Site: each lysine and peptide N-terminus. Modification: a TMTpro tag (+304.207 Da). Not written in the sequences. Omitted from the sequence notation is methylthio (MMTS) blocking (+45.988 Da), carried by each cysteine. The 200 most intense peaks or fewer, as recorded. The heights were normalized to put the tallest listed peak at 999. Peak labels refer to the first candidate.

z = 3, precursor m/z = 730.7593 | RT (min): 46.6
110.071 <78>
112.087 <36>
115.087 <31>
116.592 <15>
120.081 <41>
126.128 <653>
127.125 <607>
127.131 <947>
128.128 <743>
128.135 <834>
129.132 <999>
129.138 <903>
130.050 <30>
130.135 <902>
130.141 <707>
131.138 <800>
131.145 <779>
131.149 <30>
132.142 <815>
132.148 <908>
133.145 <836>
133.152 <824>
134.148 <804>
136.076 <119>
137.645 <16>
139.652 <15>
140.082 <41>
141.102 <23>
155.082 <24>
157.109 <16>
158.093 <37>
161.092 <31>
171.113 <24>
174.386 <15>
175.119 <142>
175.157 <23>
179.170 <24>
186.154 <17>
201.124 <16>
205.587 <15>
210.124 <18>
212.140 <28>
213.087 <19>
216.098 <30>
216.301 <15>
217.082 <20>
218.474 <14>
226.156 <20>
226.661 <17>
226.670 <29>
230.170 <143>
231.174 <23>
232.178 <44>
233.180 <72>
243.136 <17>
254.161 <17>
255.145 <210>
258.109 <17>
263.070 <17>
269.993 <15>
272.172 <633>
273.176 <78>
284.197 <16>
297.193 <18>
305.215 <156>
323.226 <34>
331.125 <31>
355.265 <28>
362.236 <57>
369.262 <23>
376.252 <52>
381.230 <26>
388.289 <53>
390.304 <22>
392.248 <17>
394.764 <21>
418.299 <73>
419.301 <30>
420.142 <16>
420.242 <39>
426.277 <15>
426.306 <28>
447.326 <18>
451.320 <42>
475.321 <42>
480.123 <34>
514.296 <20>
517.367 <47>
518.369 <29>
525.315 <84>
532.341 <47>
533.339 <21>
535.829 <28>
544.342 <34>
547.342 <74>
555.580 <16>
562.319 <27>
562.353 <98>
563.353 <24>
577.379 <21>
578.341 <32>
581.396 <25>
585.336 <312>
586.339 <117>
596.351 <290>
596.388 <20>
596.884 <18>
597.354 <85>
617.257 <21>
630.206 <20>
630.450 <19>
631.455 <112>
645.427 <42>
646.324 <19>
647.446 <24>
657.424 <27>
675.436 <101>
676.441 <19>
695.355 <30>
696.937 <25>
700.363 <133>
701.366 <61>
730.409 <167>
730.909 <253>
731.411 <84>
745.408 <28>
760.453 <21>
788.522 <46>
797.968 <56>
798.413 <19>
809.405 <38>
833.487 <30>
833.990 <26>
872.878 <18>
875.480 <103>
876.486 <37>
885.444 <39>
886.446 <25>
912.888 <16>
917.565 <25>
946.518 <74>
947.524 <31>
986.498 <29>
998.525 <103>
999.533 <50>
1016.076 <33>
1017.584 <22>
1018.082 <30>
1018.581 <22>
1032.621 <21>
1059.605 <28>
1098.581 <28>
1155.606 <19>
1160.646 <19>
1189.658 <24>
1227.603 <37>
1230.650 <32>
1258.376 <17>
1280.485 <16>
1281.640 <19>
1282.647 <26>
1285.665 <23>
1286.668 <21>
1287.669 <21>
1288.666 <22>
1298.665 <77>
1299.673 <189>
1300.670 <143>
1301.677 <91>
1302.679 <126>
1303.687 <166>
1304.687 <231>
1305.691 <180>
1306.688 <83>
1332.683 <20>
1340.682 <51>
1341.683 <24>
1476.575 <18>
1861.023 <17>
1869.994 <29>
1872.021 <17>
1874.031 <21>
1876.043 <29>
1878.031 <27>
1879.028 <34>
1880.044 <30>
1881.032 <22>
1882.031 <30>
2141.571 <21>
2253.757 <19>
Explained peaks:
Imm-R-NH3: 112.09
reporter ion: 126.13
reporter ion: 127.13
reporter ion: 127.13
reporter ion: 128.13
reporter ion: 128.14
reporter ion: 129.13
reporter ion: 129.14
reporter ion: 130.14
reporter ion: 130.14
reporter ion: 131.14
reporter ion: 131.15
reporter ion: 131.15
reporter ion: 132.14
reporter ion: 132.15
reporter ion: 133.15
reporter ion: 133.15
reporter ion: 134.15
y1-H2O: 157.11
y1-NH3: 158.09
y1: 175.12
y2-H2O: 254.16
y2-NH3: 255.15
y2: 272.17
y2 M+1: 273.18
cleaved tag: 305.22
b1++: 369.26
y5: 525.32
y6: 596.35
y6 M+1: 597.35
b7++: 696.94
b9++: 797.97
y8: 798.41
b10++: 833.49
b10++ M+1: 833.99
y9: 885.44
y9 M+1: 886.45
y10: 998.53
y10 M+1: 999.53
y12: 1227.60
y13: 1340.68
y13 M+1: 1341.68
Candidates, best first:
1) KILNDLSSDAPGVPR, 0.99
Formula: C84[13C]14H166N22[15N]4O29
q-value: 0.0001
Protein match: Cyclic AMP-responsive element-binding protein 1 (CREB1, P16220)
Protein positions: 122-136
Protein's organism: Homo sapiens
Precursor neutral mass: 2189.256 Da

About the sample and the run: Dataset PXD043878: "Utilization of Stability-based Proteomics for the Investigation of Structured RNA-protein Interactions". The sample originates from Homo sapiens. The sample: strain: LNCaP; material: nuclear lysate. Protease for the digest: trypsin. Precursors were fragmented using HCD; instrument: Orbitrap Exploris 480.